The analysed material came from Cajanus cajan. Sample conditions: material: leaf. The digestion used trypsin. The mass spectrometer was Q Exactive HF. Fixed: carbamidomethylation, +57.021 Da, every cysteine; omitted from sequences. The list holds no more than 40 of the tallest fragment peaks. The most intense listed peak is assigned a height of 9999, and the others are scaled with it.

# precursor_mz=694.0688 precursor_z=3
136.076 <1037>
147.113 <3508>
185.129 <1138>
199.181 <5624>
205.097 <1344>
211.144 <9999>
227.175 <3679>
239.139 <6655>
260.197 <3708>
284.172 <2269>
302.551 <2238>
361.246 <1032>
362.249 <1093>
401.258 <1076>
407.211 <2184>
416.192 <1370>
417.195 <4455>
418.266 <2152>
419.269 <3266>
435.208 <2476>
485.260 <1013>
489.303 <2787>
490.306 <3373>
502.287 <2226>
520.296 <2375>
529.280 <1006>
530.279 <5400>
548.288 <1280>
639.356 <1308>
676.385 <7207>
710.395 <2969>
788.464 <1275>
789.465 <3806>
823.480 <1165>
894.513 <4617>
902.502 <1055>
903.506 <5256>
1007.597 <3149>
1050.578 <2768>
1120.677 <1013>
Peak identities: 147.113 (y1), 284.172 (y2), 639.356 (y6), 710.395 (y7), 823.480 (y8), 894.513 (y9), 1007.597 (y10), 1120.677 (y11), 227.175 (b2), 199.181 (a2), 136.076 (Imm-Y)
Rank 1: LIYTNQGVAILALAANAVHK
Confidence in the match: fairly confident, 90%
Formula: C95H158N26O26
Protein: Vegetative incompatibility protein HET-E-1 (KK1_001950, A0A151SLK8)
Location: 776-795
Protein's organism: Cajanus cajan
Order not shown by the fragments: Y3-A9, A15-V18